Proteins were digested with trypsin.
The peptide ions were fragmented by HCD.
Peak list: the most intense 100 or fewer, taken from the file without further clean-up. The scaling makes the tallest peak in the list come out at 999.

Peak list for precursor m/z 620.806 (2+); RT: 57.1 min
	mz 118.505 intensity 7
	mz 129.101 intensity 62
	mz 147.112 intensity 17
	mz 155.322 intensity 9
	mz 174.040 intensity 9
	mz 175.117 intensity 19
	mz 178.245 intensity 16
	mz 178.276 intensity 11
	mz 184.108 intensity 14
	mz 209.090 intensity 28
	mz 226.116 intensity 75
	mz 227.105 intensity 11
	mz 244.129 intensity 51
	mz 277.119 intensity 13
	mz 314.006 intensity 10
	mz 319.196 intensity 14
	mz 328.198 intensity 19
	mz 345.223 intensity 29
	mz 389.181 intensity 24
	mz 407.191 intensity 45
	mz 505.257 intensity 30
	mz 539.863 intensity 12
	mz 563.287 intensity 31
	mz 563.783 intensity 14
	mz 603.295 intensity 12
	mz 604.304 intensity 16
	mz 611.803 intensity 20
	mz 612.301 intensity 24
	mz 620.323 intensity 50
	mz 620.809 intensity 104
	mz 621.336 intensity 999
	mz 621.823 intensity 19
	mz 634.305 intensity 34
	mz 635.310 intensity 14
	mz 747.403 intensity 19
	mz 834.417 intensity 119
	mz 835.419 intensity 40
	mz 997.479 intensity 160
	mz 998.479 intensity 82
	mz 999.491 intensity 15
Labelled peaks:
147.112 y1
319.196 y3
505.257 y5
634.305 y6
834.417 y8
997.479 y9
563.287 y10^2+
244.129 b2
407.191 b3
129.101 y1-18
226.116 b2-18
227.105 b2-17
389.181 b3-18
611.803 prec-18^2+
612.301 prec-18^2+ 13C
635.310 y6 13C
835.419 y8 13C
998.479 y9 13C
999.491 y9 13C2
Interpretation: DKYSLEADATK
Reliability: 99%
Elemental formula: C53H85N13O21 | Calculated mass: 1239.5983 Da | Intensity explained: 38% | Backbone bonds with an ion: 7 of 10